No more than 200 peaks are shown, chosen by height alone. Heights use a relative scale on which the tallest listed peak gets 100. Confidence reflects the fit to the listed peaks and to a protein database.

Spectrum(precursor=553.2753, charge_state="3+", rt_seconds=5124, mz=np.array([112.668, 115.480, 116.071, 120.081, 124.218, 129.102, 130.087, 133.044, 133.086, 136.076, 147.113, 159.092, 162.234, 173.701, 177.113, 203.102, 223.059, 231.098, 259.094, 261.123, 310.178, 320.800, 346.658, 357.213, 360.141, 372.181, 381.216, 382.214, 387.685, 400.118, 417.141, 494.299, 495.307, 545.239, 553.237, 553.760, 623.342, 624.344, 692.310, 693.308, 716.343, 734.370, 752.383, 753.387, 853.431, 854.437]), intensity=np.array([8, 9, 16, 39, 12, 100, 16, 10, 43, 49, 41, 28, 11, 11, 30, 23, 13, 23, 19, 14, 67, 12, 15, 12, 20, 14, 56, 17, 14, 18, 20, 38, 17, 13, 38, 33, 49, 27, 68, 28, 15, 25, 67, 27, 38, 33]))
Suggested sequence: FKWDDLTEEIAYK (confidence 0.99)
PTMs: none; Theoretical neutral mass: 1656.8035 Da; Precursor error: +0.3 ppm; Share of listed intensity explained: 74%; Cleavages seen: 8 of 12; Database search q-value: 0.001; Observed mass: 1656.804 Da; Residues the ladder does not order: F1-D5
Matched peaks: y1 147.113; y2 310.178; y3 381.216; y4 494.299; y5 623.342; y6 752.383; y7 853.431; b5 692.310; b5^2+ 346.658; y1-H2O 129.102; y1-NH3 130.087; y6-H2O 734.370; int TE-CO 203.102; int TE 231.098; int EE 259.094; int TEE 360.141; int EEI 372.181; int WDD 417.141; int KWDD 545.239; imm F 120.081; imm Y 136.076; imm W 159.092; y4 13C 495.307; y5 13C 624.344; b5 13C 693.308; y6 13C 753.387; y7 13C 854.437

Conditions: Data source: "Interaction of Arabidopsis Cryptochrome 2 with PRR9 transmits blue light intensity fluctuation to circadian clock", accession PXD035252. Species sampled: Arabidopsis thaliana. Recorded for this sample: genotype: PRR9:PRR9-GFP transgenic; material: seedlings; treatment: blue light 40 µmol m-2 s-1; time: 5 h blue light from ZT0 (ZT5); medium: MS medium with 3% sucrose; extract: GFP-Trap immunoprecipitation of PRR9-GFP, on-bead trypsin digest. The peptides come from proteins digested with trypsin. Mass spectrometer: Orbitrap Fusion Lumos. Fragmentation method: HCD.